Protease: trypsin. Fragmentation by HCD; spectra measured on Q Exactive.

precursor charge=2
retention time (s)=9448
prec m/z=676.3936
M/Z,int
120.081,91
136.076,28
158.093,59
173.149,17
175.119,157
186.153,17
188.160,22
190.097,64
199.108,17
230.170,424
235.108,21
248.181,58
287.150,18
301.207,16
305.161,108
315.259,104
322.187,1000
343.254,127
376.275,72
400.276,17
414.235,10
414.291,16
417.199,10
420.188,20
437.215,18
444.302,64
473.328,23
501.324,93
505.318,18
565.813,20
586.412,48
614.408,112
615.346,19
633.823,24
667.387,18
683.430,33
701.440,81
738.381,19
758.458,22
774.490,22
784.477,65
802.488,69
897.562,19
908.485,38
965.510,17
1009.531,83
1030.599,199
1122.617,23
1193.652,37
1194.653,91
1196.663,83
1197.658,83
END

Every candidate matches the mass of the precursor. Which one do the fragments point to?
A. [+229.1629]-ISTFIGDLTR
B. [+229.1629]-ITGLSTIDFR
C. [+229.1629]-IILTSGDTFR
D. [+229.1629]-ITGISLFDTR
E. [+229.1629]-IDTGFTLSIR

Option B.

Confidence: confident
Labelled peaks:
F immonium	120.081
y1-NH3	158.093
y1	175.119
cleaved tag	230.170
y2-NH3	305.161
a1	315.259
y2	322.187
b1	343.254
int STID	417.199
y3-NH3	420.188
y3	437.215
b2	444.302
a3	473.328
b3	501.324
a4	586.412
b4	614.408
p-H2O 2+	667.387
b5-H2O	683.430
b5	701.440
y6	738.381
a6	774.490
b6-H2O	784.477
b6	802.488
b7-H2O	897.562
y8	908.485
y9	1009.531
b8	1030.599